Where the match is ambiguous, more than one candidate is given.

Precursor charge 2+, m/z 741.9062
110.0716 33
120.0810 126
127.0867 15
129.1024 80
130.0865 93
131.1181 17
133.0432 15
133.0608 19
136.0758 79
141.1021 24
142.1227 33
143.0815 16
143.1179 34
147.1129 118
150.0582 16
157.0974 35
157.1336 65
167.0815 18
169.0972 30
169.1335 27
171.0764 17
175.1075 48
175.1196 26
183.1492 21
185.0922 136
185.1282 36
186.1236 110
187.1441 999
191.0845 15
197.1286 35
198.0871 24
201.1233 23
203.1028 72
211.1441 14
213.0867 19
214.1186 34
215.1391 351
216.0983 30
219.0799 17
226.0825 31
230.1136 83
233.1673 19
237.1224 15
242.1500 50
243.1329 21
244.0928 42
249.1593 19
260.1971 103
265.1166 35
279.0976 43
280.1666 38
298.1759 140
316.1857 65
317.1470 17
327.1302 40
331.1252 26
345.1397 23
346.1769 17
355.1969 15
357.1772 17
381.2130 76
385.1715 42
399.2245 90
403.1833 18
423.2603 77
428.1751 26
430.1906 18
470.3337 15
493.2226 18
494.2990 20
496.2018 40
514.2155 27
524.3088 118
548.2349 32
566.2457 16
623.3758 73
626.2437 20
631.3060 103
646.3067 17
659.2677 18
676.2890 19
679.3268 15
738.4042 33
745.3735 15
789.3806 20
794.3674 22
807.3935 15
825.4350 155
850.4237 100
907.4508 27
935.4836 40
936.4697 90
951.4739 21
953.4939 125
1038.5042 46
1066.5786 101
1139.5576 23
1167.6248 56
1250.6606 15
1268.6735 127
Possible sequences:
1. TITTLQSDVTYLK | 99%
Mods: none
Formula: C66H111N15O23
Calculated monoisotopic mass: 1481.7977 Da
Mass error: +0.1 ppm
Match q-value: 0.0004
Neutral mass: 1481.798 Da
Fragment matches: y(1)-H2O = 129.10 | y(1)-NH3 = 130.09 | imm Y = 136.08 | y(1) = 147.11 | int(TT-CO) = 175.11 | int(TT-H2O) = 185.09 | a(2) = 187.14 | b(2)-H2O = 197.13 | int(QS-H2O) = 198.09 | int(VT) = 201.12 | int(TT) = 203.10 | b(2) = 215.14 | int(QS) = 216.10 | int(TY-CO) = 237.12 | int(LQ) = 242.15 | y(2) = 260.20 | int(TY) = 265.12 | b(3)-H2O = 298.18 | b(3) = 316.19 | int(QSD) = 331.13 | b(4)-H2O = 399.22 | int(SDVT) = 403.18 | y(3) = 423.26 | int(QSDV) = 430.19 | y(4) = 524.31 | y(5) = 623.38 | y(6) = 738.40 | y(7) = 825.44 | y(8)-H2O = 935.48 | y(8)-NH3 = 936.47 | y(8) = 953.49 | y(9) = 1066.58 | y(10) = 1167.62 | y(11)-H2O = 1250.66 | y(11) = 1268.67

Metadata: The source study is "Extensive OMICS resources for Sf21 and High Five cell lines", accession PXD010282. The study's record names Spodoptera frugiperda and Trichoplusia ni. Recorded for this sample: strain: Sf21; material: cells; extract: tryptic peptides, high pH reversed-phase prefractionated; method: MaxQuant Andromeda peak list, HCD FTMS. For digestion, trypsin was used. Fragment peaks have been charge-reduced to 1+ wherever their charge could be determined.